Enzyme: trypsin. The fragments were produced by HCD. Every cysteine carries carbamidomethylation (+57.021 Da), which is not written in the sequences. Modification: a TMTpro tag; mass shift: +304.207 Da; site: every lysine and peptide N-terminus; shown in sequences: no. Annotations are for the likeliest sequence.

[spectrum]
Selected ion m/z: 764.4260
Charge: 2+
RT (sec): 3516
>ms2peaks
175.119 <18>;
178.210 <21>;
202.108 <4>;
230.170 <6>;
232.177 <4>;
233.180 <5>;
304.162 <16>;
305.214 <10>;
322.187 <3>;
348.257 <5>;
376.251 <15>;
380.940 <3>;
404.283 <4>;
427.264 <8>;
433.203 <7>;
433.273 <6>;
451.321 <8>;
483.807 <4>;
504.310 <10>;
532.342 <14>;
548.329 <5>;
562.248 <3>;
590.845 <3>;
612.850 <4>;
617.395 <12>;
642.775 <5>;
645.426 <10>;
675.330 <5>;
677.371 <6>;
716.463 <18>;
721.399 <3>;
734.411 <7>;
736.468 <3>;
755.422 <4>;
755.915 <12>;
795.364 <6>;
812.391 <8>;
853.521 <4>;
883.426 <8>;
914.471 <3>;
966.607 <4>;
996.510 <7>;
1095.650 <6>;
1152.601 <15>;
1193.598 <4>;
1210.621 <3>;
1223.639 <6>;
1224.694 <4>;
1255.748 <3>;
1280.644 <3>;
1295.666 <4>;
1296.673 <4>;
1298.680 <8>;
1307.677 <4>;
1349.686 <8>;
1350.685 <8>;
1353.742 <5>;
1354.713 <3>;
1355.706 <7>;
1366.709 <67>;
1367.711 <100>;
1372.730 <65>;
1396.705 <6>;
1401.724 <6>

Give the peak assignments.
175.12 y1 +R; 304.16 y2 +E; 433.20 y3 +E; 562.25 y4 +E; 675.33 y5 +L; 812.39 y6 +H; 883.43 y7 +A; 996.51 y8 +L; 1152.60 y10 +GV; 376.25 b1 +A; 433.27 b2 +G; 532.34 b3 +V; 645.43 b4 +L; 716.46 b5 +A; 853.52 b6 +H; 427.26 b6++; 966.61 b7 +L; 483.81 b7++; 1095.65 b8 +E; 548.33 b8++; 1224.69 b9 +E; 612.85 b9++; 1353.74 b10 +E; 677.37 b10++; 795.36 y6-NH3; 348.26 a1; 755.42 prec-H2O++; 755.92 prec-NH3++; 322.19 internal LAH; 305.21 whole tag

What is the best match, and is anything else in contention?
AGVLAHLEEER - 0.99

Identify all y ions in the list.
y1, y2, y3, y4, y5, y6, y7, y8 and y10.